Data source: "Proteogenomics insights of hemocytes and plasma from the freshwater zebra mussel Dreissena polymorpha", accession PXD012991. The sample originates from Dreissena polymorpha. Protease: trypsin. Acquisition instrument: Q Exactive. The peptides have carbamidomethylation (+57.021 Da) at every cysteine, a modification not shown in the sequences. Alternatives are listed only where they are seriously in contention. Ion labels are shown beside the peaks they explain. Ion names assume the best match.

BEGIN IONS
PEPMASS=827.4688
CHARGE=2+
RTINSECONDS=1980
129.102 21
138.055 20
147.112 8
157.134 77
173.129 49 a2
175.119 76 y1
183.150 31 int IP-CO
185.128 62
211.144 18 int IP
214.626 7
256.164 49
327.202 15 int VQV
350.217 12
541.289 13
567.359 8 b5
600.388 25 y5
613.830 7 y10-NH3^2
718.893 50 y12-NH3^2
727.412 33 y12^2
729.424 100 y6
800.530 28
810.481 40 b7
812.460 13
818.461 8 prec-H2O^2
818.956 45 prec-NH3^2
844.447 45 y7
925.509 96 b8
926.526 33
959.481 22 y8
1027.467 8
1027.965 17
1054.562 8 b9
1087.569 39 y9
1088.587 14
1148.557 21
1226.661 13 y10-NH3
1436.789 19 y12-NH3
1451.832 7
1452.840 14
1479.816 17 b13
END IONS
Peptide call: SIPIRKDDEVQVVR
Estimated confidence: 0.99
Mods: none; Explained intensity: 64%; Bonds covered: 7 of 13; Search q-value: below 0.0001; Protein: KOW domain-containing protein (DPMN_166102, A0A9D4EW81); Location: 46-59; Residues the ladder does not order: S1-I2, P3-R5, V10-V13